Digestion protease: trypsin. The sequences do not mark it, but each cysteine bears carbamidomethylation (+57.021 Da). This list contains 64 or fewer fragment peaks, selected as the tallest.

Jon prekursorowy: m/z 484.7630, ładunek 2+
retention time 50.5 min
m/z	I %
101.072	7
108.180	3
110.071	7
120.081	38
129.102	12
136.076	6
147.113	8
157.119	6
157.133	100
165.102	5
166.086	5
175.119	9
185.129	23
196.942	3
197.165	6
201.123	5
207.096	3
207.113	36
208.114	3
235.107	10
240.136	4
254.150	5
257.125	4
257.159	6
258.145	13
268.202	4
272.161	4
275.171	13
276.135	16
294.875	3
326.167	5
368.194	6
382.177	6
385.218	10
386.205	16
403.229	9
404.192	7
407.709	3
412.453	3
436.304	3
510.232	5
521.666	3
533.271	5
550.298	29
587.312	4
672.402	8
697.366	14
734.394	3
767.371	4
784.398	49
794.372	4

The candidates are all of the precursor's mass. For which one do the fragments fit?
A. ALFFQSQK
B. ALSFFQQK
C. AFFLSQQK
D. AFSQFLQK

Which one? B, ALSFFQQK. The b and y ions that match come to 4 for A, 8 for B, 3 for C and 2 for D.

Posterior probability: 99%
Assigned peaks:
immonium Q	101.07
immonium F	120.08
y1-H2O	129.10
y1	147.11
a2	157.13
b2	185.13
int LS	201.12
int SF-CO	207.11
int SF-CO isotope	208.11
int SF	235.11
b3-H2O	254.15
int QQ	257.13
y2-H2O	257.16
y2-NH3	258.15
b3	272.16
y2	275.17
int FQ	276.14
int SFF	382.18
y3-H2O	385.22
y3-NH3	386.21
y3	403.23
int FQQ	404.19
int SFFQ	510.23
y4-NH3	533.27
y4	550.30
y5	697.37
y6-NH3	767.37
y6	784.40